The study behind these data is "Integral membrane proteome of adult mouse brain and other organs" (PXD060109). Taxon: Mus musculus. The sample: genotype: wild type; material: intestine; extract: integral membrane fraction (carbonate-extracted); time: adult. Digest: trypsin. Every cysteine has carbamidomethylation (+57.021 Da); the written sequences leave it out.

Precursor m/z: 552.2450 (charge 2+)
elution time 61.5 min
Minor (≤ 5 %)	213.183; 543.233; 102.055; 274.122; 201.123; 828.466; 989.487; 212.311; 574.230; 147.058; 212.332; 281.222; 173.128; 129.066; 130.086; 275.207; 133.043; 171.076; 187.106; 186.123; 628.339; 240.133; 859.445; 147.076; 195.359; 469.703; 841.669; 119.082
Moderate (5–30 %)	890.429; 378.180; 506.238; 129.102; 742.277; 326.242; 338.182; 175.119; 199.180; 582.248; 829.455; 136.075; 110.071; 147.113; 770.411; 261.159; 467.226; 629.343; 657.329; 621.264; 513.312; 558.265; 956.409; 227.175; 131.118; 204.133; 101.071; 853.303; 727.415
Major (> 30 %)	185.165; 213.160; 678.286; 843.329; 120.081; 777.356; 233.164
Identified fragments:
y6	843.329
imm(F)	120.081
a2	233.164
y5	742.277
y2	338.182
y1	175.119
y4	582.248
imm(Y)	136.075
b2	261.159
y3	467.226
y7	956.409
p-18^2	543.233
imm(E)	102.055
imm(C(cam))	133.043
y7-18^2	469.703
Possible sequences:
1. FLTCDEYR (confidence 99%)
Formula: C48H70N12O16S
Mass error: +0.1 ppm
Explained intensity: 30%
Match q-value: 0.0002
Organism: Mus musculus